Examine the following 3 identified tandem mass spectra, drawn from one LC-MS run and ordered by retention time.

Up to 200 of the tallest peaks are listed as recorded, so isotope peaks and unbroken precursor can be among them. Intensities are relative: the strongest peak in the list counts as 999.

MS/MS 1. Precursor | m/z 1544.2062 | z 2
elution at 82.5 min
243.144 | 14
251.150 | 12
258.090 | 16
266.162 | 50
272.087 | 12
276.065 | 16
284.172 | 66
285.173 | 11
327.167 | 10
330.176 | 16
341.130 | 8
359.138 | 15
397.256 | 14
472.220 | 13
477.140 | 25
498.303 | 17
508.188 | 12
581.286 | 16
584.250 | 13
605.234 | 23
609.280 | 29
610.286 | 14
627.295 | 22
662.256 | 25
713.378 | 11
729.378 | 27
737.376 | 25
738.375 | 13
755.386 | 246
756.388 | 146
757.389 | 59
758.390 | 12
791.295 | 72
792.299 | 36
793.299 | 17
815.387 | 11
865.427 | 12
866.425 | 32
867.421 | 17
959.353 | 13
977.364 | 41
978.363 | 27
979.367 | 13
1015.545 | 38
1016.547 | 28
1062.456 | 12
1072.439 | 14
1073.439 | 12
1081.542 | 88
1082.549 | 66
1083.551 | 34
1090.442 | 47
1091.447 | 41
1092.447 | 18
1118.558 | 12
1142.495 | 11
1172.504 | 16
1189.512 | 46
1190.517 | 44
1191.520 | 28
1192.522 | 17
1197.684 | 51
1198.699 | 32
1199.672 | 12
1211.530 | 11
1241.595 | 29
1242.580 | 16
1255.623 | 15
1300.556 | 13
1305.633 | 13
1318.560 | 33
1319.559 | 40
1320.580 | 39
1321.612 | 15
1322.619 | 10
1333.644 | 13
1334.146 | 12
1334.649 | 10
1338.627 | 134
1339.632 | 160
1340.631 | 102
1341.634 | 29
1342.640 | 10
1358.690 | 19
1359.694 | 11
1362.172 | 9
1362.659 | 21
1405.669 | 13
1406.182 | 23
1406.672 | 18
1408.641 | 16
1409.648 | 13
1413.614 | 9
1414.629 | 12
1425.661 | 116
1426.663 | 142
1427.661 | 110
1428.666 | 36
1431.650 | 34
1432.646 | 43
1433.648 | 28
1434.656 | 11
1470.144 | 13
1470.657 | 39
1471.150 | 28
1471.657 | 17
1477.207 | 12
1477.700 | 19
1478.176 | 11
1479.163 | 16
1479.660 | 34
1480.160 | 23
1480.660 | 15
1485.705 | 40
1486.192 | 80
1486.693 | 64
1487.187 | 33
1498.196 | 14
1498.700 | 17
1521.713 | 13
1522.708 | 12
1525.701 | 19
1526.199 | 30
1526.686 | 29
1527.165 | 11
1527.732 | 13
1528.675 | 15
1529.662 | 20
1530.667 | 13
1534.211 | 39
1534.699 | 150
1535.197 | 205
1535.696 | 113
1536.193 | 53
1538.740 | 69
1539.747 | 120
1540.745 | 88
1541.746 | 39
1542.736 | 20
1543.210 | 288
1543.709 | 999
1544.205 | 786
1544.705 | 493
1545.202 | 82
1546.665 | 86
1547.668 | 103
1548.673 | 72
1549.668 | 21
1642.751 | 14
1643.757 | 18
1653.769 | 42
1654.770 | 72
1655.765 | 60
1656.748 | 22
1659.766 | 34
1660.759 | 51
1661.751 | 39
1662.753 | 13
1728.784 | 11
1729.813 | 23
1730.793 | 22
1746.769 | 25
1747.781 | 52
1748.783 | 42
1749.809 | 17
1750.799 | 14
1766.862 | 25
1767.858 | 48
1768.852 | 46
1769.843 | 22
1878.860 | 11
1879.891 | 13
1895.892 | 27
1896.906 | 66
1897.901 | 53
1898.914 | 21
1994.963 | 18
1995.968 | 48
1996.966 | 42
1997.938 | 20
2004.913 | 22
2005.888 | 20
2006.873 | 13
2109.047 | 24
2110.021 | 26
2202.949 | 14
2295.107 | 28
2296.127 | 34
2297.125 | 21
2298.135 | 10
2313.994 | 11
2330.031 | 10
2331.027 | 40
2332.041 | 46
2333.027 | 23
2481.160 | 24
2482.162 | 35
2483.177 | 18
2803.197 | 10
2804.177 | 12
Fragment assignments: 284.172 -> y2 +HK, 397.256 -> y3 +L, 498.303 -> y4 +T, 755.386 -> y6 +PC[+57.0215], 1081.542 -> y9 +PTQ, 1338.627 -> y11 +PC[+57.0215], 1425.661 -> y12 +S, 1538.740 -> y13 +I, 1653.769 -> y14 +D, 1766.862 -> y15 +L, 1895.892 -> y16 +E, 1994.963 -> y17 +V, 276.065 -> b2 +DC[+57.0215], 477.140 -> b5 +SGG, 605.234 -> b6 +K, 662.256 -> b7 +G, 791.295 -> b8 +E, 977.364 -> b10 +GE, 1090.442 -> b11 +I, 1189.512 -> b12 +V, 1318.560 -> b13 +E, 1431.650 -> b14 +L, 1546.665 -> b15 +D, 1659.766 -> b16 +I, 1746.769 -> b17 +S, 2330.031 -> b22, 266.162 -> y2-H2O, 737.376 -> y6-H2O, 865.427 -> y7-H2O, 866.425 -> y7-NH3, 1321.612 -> y11-NH3, 1408.641 -> y12-NH3, 1521.713 -> y13-NH3, 1749.809 -> y15-NH3, 1878.860 -> y16-NH3, 959.353 -> b10-H2O, 1072.439 -> b11-H2O, 1300.556 -> b13-H2O, 1414.629 -> b14-NH3, 1728.784 -> b17-H2O, 1062.456 -> a11, 243.144 -> int(GGK), 251.150 -> int(LH), 258.090 -> int(PC[+57.0215]), 327.167 -> int(PTQ), 330.176 -> int(SGGK), 341.130 -> int(C[+57.0215]PT-H2O), 359.138 -> int(C[+57.0215]PT), 472.220 -> int(PC[+57.0215]TL), 584.250 -> int(PC[+57.0215]PTQ), 609.280 -> int(PC[+57.0215]TLH), 285.173 -> y2 13C, 610.286 -> int(PC[+57.0215]TLH) 13C, 738.375 -> y6-H2O 13C, 756.388 -> y6 13C, 757.389 -> y6 13C2, 758.390 -> y6 13C3, 792.299 -> b8 13C, 793.299 -> b8 13C2, 867.421 -> y7-NH3 13C, 978.363 -> b10 13C, 979.367 -> b10 13C2, 1073.439 -> b11-H2O 13C, 1082.549 -> y9 13C, 1083.551 -> y9 13C2, 1091.447 -> b11 13C, 1092.447 -> b11 13C2, 1190.517 -> b12 13C, 1191.520 -> b12 13C2, 1192.522 -> b12 13C3, 1319.559 -> b13 13C, 1322.619 -> y11-NH3 13C, 1339.632 -> y11 13C, 1340.631 -> y11 13C2, 1341.634 -> y11 13C3, 1409.648 -> y12-NH3 13C, 1426.663 -> y12 13C, 1427.661 -> y12 13C2, 1428.666 -> y12 13C3, 1432.646 -> b14 13C, 1433.648 -> b14 13C2, 1434.656 -> b14 13C3, 1522.708 -> y13-NH3 13C, 1539.747 -> y13 13C, 1540.745 -> y13 13C2, 1541.746 -> y13 13C3, 1547.668 -> b15 13C, 1548.673 -> b15 13C2, 1549.668 -> b15 13C3, 1654.770 -> y14 13C, 1655.765 -> y14 13C2, 1660.759 -> b16 13C, 1661.751 -> b16 13C2, 1662.753 -> b16 13C3, 1747.781 -> b17 13C, 1748.783 -> b17 13C2, 1750.799 -> y15-NH3 13C, 1767.858 -> y15 13C, 1768.852 -> y15 13C2, 1769.843 -> y15 13C3, 1896.906 -> y16 13C, 1897.901 -> y16 13C2, 1898.914 -> y16 13C3, 1995.968 -> y17 13C, 1996.966 -> y17 13C2, 2331.027 -> b22 13C, 2332.041 -> b22 13C2, 2333.027 -> b22 13C3
Peptide: DC[+57.0215]SGGKGEGEIVELDISPC[+57.0215]PTQPC[+57.0215]TLHK isolated at M+3 (0.85) or DC[+57.0215]SGGKGEGEIVELDISPC[+57.0215]PTQ[+0.9840]PC[+57.0215]TLHK isolated at M+2 (0.15)
Chemical formula: C127H206N36O47S3; Explained intensity: 47%

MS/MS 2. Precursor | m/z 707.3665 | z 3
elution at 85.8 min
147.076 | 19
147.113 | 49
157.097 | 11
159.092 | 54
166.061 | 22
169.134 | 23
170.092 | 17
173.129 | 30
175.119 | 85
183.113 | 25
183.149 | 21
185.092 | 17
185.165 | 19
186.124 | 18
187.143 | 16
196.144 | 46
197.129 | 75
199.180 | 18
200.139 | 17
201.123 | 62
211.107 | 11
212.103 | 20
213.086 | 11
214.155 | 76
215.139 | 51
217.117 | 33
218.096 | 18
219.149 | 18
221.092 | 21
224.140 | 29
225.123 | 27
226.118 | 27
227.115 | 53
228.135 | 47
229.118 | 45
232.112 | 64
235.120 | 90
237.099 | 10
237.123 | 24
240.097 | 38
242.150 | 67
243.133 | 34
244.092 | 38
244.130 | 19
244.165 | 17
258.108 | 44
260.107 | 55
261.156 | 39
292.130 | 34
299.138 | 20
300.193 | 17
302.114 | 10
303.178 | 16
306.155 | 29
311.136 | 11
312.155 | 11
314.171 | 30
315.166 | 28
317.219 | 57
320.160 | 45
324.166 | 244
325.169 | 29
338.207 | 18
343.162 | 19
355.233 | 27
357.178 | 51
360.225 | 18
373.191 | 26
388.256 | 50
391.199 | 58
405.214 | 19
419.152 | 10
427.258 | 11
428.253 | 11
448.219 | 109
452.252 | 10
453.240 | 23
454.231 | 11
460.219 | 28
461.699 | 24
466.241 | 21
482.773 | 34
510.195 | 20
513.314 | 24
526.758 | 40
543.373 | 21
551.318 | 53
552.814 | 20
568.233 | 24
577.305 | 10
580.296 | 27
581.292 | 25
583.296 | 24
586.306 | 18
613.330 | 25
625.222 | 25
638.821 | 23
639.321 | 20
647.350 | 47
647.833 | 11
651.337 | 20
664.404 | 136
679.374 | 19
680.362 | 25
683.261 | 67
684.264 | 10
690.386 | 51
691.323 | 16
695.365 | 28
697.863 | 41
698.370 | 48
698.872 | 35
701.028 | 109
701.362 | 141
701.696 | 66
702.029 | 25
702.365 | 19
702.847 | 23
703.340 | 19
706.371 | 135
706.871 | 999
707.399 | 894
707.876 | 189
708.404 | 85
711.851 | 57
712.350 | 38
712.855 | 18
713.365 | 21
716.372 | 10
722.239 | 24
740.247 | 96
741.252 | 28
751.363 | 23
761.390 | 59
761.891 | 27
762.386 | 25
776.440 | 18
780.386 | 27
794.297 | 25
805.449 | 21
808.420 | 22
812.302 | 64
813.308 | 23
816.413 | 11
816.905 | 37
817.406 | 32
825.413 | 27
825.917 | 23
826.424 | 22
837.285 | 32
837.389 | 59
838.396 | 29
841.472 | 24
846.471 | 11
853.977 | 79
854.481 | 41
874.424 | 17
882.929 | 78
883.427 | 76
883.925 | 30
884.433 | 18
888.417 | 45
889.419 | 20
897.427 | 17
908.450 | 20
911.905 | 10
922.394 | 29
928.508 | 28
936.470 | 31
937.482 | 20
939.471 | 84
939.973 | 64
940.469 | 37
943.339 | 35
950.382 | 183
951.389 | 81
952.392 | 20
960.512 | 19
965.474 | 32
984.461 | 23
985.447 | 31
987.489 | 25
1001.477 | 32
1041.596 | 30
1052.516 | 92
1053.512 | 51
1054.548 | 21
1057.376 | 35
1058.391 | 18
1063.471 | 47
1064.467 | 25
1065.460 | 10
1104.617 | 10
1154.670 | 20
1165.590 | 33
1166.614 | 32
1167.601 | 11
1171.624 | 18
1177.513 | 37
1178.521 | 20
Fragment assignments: 175.119 -> y1 +R, 303.178 -> y2 +Q, 466.241 -> y3 +Y, 837.389 -> y6 +EQN, 965.474 -> y7 +K, 1052.516 -> y8 +S, 526.758 -> y8²⁺, 1165.590 -> y9 +I, 583.296 -> y9²⁺, 711.851 -> y11²⁺ +EQ, 761.390 -> y12²⁺ +V, 825.413 -> y13²⁺ +Q, 882.929 -> y14²⁺ +D, 939.471 -> y15²⁺ +L, 242.150 -> b2 +QL, 355.233 -> b3 +L, 691.323 -> y5-NH3, 638.821 -> y10-NH3²⁺, 702.847 -> y11-H2O²⁺, 703.340 -> y11-NH3²⁺, 816.413 -> y13-H2O²⁺, 816.905 -> y13-NH3²⁺, 874.424 -> y14-NH3²⁺, 987.489 -> y16-NH3²⁺, 224.140 -> b2-H2O, 225.123 -> b2-NH3, 338.207 -> b3-NH3, 452.252 -> b4-H2O, 453.240 -> b4-NH3, 581.292 -> b5-NH3, 679.374 -> b6-H2O, 680.362 -> b6-NH3, 808.420 -> b7-H2O, 936.470 -> b8-H2O, 697.863 -> b12-NH3²⁺, 214.155 -> a2, 701.028 -> prec-H2O³⁺, 343.162 -> int(DQV), 357.178 -> int(LDQ), 639.321 -> y10-NH3²⁺ 13C, 698.370 -> b12-NH3²⁺ 13C, 698.872 -> b12-NH3²⁺ 13C2, 701.362 -> prec-H2O³⁺ 13C, 701.696 -> prec-H2O³⁺ 13C2, 702.029 -> prec-H2O³⁺ 13C3, 712.350 -> y11²⁺ 13C, 712.855 -> y11²⁺ 13C2, 761.891 -> y12²⁺ 13C, 762.386 -> y12²⁺ 13C2, 817.406 -> y13-NH3²⁺ 13C, 825.917 -> y13²⁺ 13C, 826.424 -> y13²⁺ 13C2, 838.396 -> y6 13C, 883.427 -> y14²⁺ 13C, 883.925 -> y14²⁺ 13C2, 884.433 -> y14²⁺ 13C3, 939.973 -> y15²⁺ 13C, 940.469 -> y15²⁺ 13C2, 1053.512 -> y8 13C
Peptide: QLLDQVEQISKEQNYQR isolated at M+1 (0.99)
Chemical formula: C90H147N27O32; Explained intensity: 25%; Protein's organism: Nematostella vectensis

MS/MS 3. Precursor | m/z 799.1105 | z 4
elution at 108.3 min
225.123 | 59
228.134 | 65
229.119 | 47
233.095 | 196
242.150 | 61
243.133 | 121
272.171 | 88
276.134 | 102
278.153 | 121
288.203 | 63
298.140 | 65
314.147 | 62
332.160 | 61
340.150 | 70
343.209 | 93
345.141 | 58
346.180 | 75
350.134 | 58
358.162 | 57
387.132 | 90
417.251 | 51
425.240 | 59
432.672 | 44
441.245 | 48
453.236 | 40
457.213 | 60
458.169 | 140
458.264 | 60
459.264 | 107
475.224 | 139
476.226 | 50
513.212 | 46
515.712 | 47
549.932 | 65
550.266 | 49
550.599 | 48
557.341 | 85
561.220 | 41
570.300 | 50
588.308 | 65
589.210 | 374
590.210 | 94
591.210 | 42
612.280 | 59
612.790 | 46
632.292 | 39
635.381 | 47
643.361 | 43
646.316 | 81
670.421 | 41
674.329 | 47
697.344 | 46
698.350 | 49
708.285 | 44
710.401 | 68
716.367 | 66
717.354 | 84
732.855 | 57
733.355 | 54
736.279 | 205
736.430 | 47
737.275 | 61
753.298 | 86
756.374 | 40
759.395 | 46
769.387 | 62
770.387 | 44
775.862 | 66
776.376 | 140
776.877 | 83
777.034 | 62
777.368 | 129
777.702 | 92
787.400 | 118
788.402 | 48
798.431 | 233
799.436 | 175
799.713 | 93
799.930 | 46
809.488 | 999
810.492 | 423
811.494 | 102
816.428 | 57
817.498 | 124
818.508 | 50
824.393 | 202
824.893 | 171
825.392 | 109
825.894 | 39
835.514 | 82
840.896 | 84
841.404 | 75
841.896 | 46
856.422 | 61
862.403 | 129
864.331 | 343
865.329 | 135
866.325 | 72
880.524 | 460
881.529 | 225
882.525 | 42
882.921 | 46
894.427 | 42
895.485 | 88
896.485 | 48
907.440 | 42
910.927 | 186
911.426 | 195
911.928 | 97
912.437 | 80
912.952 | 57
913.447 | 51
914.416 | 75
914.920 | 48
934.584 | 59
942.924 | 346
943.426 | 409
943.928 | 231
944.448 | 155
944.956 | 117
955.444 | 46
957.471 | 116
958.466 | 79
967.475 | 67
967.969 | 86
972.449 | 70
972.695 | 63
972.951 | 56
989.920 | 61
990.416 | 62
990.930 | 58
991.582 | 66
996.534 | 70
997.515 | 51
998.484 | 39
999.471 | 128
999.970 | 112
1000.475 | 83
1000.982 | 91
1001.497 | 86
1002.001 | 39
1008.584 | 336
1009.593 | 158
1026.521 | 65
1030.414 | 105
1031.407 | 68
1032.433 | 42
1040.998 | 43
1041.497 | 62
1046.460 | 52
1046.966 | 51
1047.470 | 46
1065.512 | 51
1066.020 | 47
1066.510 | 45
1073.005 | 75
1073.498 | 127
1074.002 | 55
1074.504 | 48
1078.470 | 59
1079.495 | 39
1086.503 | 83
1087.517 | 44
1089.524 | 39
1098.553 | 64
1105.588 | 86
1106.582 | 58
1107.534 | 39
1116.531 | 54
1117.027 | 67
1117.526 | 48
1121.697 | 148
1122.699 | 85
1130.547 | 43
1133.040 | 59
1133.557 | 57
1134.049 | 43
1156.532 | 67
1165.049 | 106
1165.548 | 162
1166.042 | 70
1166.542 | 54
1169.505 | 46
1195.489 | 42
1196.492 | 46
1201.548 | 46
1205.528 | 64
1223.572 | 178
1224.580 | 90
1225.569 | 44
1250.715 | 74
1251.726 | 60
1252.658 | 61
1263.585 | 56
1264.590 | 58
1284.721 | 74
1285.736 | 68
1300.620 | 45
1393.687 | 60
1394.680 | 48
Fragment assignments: 278.153 -> y2 +MK, 856.422 -> y7, 957.471 -> y8 +T, 1086.503 -> y9 +E, 1223.572 -> y10 +H, 1393.687 -> y12 +GI, 697.344 -> y12²⁺, 732.855 -> y13²⁺ +A, 776.376 -> y14²⁺ +S, 840.896 -> y15²⁺ +E, 914.416 -> y16²⁺ +M[+15.9949], 942.924 -> y17²⁺ +G, 999.471 -> y18²⁺ +L, 1073.005 -> y19²⁺ +F, 1116.531 -> y20²⁺ +S, 1165.049 -> y21²⁺ +P, 777.034 -> y21³⁺, 387.132 -> b3 +C[+57.0215]PE, 458.169 -> b4 +A, 589.210 -> b5 +M, 736.279 -> b6 +F, 864.331 -> b7 +Q, 1195.489 -> b10 +PSF, 910.927 -> y17-CH4SO²⁺, 967.475 -> y18-CH4SO²⁺, 1040.998 -> y19-CH4SO²⁺, 1133.040 -> y21-CH4SO²⁺, 1156.532 -> y21-NH3²⁺, 1030.414 -> b9-H2O, 561.220 -> a5, 708.285 -> a6, 242.150 -> int(AGI), 298.140 -> int(PEA), 314.147 -> int(PSF-H2O), 332.160 -> int(PSF), 345.141 -> int(ESAG), 590.210 -> b5 13C, 591.210 -> b5 13C2, 733.355 -> y13²⁺ 13C, 776.877 -> y14²⁺ 13C, 777.368 -> y21³⁺ 13C, 777.702 -> y21³⁺ 13C2, 841.404 -> y15²⁺ 13C, 865.329 -> b7 13C, 866.325 -> b7 13C2, 911.426 -> y17-CH4SO²⁺ 13C, 911.928 -> y17-CH4SO²⁺ 13C2, 912.437 -> y17-CH4SO²⁺ 13C3, 914.920 -> y16²⁺ 13C, 943.426 -> y17²⁺ 13C, 943.928 -> y17²⁺ 13C2, 958.466 -> y8 13C, 967.969 -> y18-CH4SO²⁺ 13C, 999.970 -> y18²⁺ 13C, 1000.475 -> y18²⁺ 13C2, 1000.982 -> y18²⁺ 13C3, 1041.497 -> y19-CH4SO²⁺ 13C, 1073.498 -> y19²⁺ 13C, 1074.002 -> y19²⁺ 13C2, 1074.504 -> y19²⁺ 13C3, 1117.027 -> y20²⁺ 13C, 1117.526 -> y20²⁺ 13C2, 1165.548 -> y21²⁺ 13C, 1166.042 -> y21²⁺ 13C2, 1166.542 -> y21²⁺ 13C3, 1196.492 -> b10 13C, 1224.580 -> y10 13C, 1394.680 -> y12 13C
Peptide: C[+57.0215]PEAMFQPSFLGM[+15.9949]ESAGIHETTYNSIMK isolated at M+1 (0.99)
Chemical formula: C138H210N34O45S4; Explained intensity: 39%

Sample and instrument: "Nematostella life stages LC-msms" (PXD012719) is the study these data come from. Taxon: Nematostella vectensis. Proteins were digested with trypsin. Spectra were recorded on Q Exactive using HCD fragmentation.